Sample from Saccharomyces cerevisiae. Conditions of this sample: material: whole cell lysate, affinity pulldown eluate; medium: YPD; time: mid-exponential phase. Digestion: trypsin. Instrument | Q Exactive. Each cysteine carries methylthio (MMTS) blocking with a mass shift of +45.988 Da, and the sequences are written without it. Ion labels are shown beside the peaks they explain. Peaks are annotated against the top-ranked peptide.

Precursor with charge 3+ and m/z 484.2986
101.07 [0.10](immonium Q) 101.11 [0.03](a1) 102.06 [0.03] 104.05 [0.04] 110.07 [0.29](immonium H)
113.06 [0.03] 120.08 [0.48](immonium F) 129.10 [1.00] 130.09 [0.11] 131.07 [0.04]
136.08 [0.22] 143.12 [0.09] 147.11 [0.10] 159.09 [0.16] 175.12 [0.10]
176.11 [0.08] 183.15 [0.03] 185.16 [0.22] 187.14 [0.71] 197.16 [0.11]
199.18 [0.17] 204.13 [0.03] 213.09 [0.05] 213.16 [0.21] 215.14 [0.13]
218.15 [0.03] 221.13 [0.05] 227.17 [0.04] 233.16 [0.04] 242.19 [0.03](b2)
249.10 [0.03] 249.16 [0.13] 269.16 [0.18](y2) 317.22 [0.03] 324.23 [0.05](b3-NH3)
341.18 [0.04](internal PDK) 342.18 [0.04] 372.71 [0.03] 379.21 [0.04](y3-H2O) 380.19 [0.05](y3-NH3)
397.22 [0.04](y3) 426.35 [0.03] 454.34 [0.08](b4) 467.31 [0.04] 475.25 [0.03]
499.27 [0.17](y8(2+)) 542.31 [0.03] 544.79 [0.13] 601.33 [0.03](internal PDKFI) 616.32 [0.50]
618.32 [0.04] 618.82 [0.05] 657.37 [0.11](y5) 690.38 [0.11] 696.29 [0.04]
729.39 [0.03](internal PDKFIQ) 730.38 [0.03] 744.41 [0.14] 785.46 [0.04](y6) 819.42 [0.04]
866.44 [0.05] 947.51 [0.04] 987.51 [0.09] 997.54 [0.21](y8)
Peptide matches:
- KIVIPDKFIQHI - 99%
Formula: C70H115N17O16 | Calculated mass: 1449.8708 Da | Mass error: +2.2 ppm | Share of listed intensity explained: 27% | Bonds covered: 6 of 11 | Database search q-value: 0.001 | Species: Saccharomyces cerevisiae | Neutral mass: 1449.874 Da | Order not fixed by the main ion series: K1-I2, V3-I4, P5-D6, F8-I9, H11-I12
Probably mixed in: LLYLKEPEFVAK (3+), giving 147.11: y1, 218.15: y2, 227.17: b2, 317.22: y3, 690.38: y6, 819.42: y7, 947.51: y8